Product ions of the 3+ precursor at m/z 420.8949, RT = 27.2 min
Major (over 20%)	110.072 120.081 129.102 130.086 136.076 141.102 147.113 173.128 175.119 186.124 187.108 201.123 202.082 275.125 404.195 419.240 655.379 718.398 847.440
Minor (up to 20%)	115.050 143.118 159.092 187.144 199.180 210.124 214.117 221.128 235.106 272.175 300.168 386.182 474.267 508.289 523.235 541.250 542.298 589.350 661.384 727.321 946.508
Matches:
1. LSNVEGK(+114.04)PFR, probability 99%
Mods: a diglycine remnant of ubiquitin on K7; Precursor mass error: +0.5 ppm; Share of listed intensity explained: 35%; Cleavages seen: 6 of 9; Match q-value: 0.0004; Measured neutral mass: 1259.663 Da; Stretches of unproven order: L1-S2, G6-K7, P8-F9
Identified fragments:
120.08 imm. F
173.13 a2
175.12 y1
201.12 b2
210.12 y3++
419.24 y3
718.40 y5
847.44 y6
946.51 y7

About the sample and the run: The sample was obtained from Arabidopsis thaliana. Sample details: material: seedling; treatment: dexamethasone (DEX); dose: 10 uM; time: 6 h; medium: Murashige and Skoog medium; extract: ubiquitin remnant (K-ε-GG) peptide immunoprecipitation. The proteins underwent trypsin digestion. Fragmentation by HCD; spectra measured on Q Exactive Plus.